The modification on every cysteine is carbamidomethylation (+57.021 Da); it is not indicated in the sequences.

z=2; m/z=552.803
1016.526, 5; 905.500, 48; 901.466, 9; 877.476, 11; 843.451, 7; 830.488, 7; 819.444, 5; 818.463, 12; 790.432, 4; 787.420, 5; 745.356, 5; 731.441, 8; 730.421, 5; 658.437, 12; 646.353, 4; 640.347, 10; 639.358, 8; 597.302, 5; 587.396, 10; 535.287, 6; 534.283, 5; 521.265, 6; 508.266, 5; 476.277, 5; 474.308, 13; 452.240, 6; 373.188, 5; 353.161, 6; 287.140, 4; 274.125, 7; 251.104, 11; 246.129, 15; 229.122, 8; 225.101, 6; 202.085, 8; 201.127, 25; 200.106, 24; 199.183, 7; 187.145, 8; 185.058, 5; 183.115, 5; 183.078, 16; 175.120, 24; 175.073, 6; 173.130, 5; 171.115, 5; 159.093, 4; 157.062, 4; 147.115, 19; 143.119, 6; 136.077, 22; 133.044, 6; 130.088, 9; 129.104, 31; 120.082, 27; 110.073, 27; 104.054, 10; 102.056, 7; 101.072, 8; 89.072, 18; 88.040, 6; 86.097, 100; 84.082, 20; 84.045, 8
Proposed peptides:
  AQSCALSLVR (very strong, 99%)
Elemental formula: C45H81N15O15S
Cleavages seen: 6 of 9
Precursor neutral mass: 1103.591 Da
Ion assignments: 84.045: immonium Q-NH3; 86.097: immonium L/I; 101.072: immonium Q; 133.044: immonium C(cam); 175.120: y1; 183.078: b2-NH3; 200.106: b2; 287.140: b3; 474.308: y4; 587.396: y5; 658.437: y6; 818.463: y7; 905.500: y8; 1016.526: y9-NH3

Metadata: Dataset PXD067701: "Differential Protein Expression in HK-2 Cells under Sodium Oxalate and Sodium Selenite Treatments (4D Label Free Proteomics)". This sample is of Homo sapiens origin. Sample details: strain: HK-2; material: cells. For digestion, trypsin was used. Mass spectrometer: Q Exactive. Fragmentation method: HCD.